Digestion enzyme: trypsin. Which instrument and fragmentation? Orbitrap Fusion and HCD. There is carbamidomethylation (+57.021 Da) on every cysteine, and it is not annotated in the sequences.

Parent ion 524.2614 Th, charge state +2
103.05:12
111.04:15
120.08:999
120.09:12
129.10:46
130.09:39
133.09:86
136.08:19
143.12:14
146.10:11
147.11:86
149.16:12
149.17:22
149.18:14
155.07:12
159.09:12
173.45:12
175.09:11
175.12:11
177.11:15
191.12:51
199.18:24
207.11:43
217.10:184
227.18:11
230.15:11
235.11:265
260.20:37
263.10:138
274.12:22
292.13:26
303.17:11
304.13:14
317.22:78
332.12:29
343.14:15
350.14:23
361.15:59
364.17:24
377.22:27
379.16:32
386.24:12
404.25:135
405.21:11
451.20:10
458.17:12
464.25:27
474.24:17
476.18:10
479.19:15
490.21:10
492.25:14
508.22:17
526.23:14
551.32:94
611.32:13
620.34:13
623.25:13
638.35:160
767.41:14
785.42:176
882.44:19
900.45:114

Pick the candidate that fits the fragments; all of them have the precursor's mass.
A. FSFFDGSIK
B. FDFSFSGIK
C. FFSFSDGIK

Best fit: B
Per candidate, the matched b and y ions number 5 for A, 9 for B and 4 for C.

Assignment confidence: near certain, 99%
Explained peaks: 147.11 = y1+, 260.20 = y2+, 317.22 = y3+, 404.25 = y4+, 551.32 = y5+, 638.35 = y6+, 785.42 = y7+, 900.45 = y8+, 263.10 = b2+, 129.10 = y1-H2O+, 130.09 = y1-NH3+, 386.24 = y4-H2O+, 620.34 = y6-H2O+, 767.41 = y7-H2O+, 882.44 = y8-H2O+, 479.19 = b4-H2O+, 235.11 = a2+, 274.12 = int FSG-H2O, 292.13 = int FSG, 332.12 = int DFS-H2O, 350.14 = int DFS, 379.16 = int SFSG, 405.21 = int FSGI, 120.08 = imm F